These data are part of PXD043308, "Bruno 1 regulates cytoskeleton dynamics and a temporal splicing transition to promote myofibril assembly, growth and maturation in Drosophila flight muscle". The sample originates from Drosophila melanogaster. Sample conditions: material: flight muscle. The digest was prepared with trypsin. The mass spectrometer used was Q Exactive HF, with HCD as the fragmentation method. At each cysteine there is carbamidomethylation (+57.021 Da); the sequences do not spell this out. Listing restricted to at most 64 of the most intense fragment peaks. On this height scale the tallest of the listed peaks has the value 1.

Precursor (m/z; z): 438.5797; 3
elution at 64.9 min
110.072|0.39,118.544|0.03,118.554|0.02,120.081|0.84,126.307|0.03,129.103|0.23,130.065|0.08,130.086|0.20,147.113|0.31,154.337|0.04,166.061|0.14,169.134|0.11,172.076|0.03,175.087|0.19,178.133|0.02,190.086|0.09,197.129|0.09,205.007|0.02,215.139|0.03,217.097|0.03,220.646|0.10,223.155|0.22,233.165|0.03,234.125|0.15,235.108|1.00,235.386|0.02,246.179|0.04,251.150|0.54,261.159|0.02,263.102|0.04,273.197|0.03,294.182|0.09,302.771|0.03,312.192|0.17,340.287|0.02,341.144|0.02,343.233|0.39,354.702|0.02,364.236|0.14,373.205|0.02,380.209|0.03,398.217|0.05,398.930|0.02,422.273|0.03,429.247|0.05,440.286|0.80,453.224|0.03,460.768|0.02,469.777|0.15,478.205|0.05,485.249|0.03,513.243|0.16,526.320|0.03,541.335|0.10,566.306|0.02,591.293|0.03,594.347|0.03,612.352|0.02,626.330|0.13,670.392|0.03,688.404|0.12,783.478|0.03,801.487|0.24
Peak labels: 110.072 H immonium, 120.081 F immonium, 129.103 y1-H2O, 130.086 y1-NH3, 147.113 y1, 169.134 internal-PV-CO, 197.129 internal-PV, 220.646 y4++, 223.155 internal-LH-CO, 233.165 internal-FL-CO, 235.108 a2, 246.179 y2, 251.150 internal-LH, 261.159 internal-FL, 263.102 b2, 294.182 internal-PPV, 343.233 y3, 364.236 internal-LHI, 398.217 internal-FLH, 422.273 y4-H2O, 440.286 y4, 460.768 y8-H2O++, 469.777 y8++, 485.249 a4, 513.243 b4, 526.320 y9++, 541.335 y5, 626.330 b5, 670.392 y6-H2O, 688.404 y6, 783.478 y7-H2O, 801.487 y7
Best hit: DFLHIFTPPVK - 99%
Modified residues: none | Elemental formula: C65H96N14O15 | Theoretical neutral mass: 1312.7180 Da | Error: -0.5 ppm | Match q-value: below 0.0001 | Protein match: Protein Obscurin (Obsc, A8DYP0) | Protein positions: 853-863 | Order not shown by the fragments: D1-F2